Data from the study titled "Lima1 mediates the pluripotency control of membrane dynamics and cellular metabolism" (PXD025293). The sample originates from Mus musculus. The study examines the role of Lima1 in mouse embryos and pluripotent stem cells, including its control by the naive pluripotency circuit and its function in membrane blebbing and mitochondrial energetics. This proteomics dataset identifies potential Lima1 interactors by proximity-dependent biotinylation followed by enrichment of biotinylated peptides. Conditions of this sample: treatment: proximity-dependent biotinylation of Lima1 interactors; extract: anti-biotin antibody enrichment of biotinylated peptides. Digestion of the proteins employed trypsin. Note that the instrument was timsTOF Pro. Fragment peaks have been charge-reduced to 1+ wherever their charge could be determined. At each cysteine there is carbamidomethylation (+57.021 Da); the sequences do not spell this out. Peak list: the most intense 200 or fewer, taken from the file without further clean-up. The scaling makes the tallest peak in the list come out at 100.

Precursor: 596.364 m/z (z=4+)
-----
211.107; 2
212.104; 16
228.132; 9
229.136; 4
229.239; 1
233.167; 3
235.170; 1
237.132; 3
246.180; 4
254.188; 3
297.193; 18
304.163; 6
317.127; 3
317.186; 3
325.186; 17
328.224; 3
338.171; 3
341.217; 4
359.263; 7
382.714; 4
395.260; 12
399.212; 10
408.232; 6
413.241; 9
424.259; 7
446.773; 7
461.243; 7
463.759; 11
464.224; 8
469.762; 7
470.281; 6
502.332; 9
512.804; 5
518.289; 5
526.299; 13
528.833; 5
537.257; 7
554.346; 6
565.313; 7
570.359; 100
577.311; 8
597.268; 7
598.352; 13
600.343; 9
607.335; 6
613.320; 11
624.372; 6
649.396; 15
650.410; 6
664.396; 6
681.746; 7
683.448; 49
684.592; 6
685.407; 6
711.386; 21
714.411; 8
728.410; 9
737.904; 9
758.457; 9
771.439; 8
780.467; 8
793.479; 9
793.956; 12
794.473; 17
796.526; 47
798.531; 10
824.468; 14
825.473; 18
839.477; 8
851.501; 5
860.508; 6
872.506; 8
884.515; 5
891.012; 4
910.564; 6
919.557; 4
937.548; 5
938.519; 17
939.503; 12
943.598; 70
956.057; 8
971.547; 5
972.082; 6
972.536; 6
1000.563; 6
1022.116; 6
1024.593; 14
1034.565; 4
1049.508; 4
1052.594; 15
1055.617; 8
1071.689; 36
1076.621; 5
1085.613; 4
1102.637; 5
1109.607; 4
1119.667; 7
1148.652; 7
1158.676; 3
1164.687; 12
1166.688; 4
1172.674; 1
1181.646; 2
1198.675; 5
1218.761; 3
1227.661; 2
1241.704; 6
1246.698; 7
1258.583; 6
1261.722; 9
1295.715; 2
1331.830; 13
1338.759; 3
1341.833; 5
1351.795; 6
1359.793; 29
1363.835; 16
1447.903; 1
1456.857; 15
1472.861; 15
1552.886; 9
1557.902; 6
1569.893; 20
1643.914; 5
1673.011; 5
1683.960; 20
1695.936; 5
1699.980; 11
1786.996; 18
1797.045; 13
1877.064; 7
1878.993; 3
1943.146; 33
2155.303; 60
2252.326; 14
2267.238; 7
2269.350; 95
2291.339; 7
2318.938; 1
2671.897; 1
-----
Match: LNLVQRNVNIFKFIIPNIVK
Posterior probability: 99%
Formula: C113H188N30O26 | Monoisotopic mass: 2381.4311 Da | Bonds covered: 14 of 19 | Protein: L-lactate dehydrogenase A chain (Ldha, P06151)
Peak labels: b2-NH3+ 211.107 | int PN 212.104 | b2+ 228.132 | b2+ M+1 229.136 | y2+ 246.180 | int IPN 325.186 | b3+ 341.217 | y3+ 359.263 | b9++ 526.299 | y5+ 570.359 | y6+ 683.448 | b13++ 793.956 | y7+ 796.526 | b8-H2O+ 919.557 | b8+ 937.548 | y8+ 943.598 | y16++ 972.082 | b9-NH3+ 1034.565 | y9+ 1071.689 | b10+ 1164.687 | y10+ 1218.761 | y11+ 1331.830 | b13-NH3+ 1569.893 | b14+ 1699.980 | y16+ 1943.146 | y18+ 2155.303 | y19-NH3+ 2252.326 | y19+ 2269.350